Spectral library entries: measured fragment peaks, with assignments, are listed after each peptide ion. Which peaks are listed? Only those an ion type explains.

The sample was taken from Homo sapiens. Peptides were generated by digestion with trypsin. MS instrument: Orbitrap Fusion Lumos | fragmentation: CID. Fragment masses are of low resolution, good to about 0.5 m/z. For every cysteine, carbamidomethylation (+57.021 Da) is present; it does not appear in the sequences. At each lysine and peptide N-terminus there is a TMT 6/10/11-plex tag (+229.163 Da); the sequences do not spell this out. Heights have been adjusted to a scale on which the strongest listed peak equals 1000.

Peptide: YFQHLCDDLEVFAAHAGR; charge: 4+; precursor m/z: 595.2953
x 220.70 | int 189 | ann y4++
x 256.25 | int 117 | ann y5++
x 291.70 | int 145 | ann y6++
x 303.19 | int 275 | ann y3
x 365.33 | int 386 | ann y7++ or a1
x 403.42 | int 702 | ann b4++
x 414.98 | int 309 | ann y8++
x 440.26 | int 818 | ann y4
x 441.22 | int 223 | ann y4 M+1
x 459.93 | int 263 | ann b5++
x 511.28 | int 860 | ann y5
x 540.25 | int 153 | ann b2
x 582.30 | int 809 | ann y6
x 583.32 | int 351 | ann y6 M+1
x 655.07 | int 792 | ann b8++
x 668.39 | int 416 | ann b3
x 693.07 | int 314 | ann b15+++
x 711.63 | int 604 | ann b9++
x 729.34 | int 514 | ann y7
x 775.81 | int 1000 | ann b10++
x 805.37 | int 211 | ann b4
x 806.47 | int 121 | ann b4 M+1
x 825.33 | int 651 | ann b11++
x 828.42 | int 122 | ann y8
x 899.23 | int 378 | ann b12++
Match probability: 99%